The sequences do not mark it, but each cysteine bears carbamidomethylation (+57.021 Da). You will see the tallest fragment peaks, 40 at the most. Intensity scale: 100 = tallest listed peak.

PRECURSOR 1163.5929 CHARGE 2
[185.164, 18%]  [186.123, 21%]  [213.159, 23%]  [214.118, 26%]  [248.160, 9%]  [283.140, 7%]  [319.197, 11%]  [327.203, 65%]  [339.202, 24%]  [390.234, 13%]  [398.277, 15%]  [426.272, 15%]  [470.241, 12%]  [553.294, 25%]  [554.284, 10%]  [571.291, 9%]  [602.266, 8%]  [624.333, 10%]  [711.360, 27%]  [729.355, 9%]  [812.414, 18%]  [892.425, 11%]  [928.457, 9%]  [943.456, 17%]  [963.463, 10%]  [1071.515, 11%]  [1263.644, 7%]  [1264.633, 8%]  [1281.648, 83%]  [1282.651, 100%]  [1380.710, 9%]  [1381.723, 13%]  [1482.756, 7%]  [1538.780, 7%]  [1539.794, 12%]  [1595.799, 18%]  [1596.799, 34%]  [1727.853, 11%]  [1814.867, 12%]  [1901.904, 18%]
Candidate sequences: {"LVNVSSMGGTVPLQMTSAYAATK": 0.99}
Modifications: none | Elemental formula: C100H168N26O33S2 | Explained intensity: 87% | Bonds covered: 16 of 22 | Precursor neutral mass: 2325.171 Da | Order not shown by the fragments: L1-V2, S5-M7, G9-T10, P12-L13, T22-K23
Fragment annotation:
  185.164 a2
  186.123 int(VN-28)
  213.159 b2
  214.118 int(VN)
  248.160 y2
  319.197 y3
  327.203 b3
  339.202 int(PLQ)
  390.234 y4
  398.277 a4
  426.272 b4
  470.241 int(PLQM)
  553.294 y5
  571.291 int(PLQMT)
  624.333 y6
  711.360 y7
  812.414 y8
  928.457 b10-18
  943.456 y9
  1071.515 y10
  1263.644 y12-18
  1264.633 y12-17
  1281.648 y12
  1282.651 y12 iso1
  1380.710 y13
  1381.723 y13 iso1
  1538.780 y15
  1539.794 y15 iso1
  1595.799 y16
  1596.799 y16 iso1

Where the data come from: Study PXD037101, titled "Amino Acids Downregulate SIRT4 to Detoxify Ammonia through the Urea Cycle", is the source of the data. The sample derives from Mus musculus. Conditions of this sample: material: liver; extract: carbamyl-lysine peptide immunoenrichment. Digestion of the proteins employed trypsin. Instrument: Orbitrap Fusion Lumos (fragmentation by HCD).